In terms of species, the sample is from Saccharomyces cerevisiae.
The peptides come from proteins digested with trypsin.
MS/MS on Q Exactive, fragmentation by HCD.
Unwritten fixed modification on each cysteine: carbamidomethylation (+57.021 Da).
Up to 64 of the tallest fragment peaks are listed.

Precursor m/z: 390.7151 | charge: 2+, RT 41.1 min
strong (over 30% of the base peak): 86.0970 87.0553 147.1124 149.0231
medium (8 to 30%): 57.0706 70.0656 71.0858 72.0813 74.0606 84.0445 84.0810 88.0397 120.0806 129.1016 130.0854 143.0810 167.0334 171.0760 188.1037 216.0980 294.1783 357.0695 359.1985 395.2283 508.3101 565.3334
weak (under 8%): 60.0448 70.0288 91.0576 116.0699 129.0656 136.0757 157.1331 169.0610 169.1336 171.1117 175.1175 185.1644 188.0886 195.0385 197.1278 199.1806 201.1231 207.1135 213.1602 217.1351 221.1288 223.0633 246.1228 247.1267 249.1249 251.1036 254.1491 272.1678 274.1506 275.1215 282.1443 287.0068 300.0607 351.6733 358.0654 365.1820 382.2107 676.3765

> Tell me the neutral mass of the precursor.
779.416 Da, i.e. (m/z − 1.00728) × 2.

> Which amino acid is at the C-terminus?
K (lysine).

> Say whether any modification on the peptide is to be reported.
None to report.

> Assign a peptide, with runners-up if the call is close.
{"NTGLTFK": "99%"}

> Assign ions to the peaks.
86.0970 L/I immonium | 87.0553 a1 | 147.1124 y1 | 129.1016 y1-H2O | 120.0806 F immonium | 84.0810 K-NH3 immonium | 395.2283 y3 | 188.1037 a2 | 130.0854 y1-NH3 | 294.1783 y2 | 565.3334 y5 | 74.0606 T immonium | 216.0980 b2 | 508.3101 y4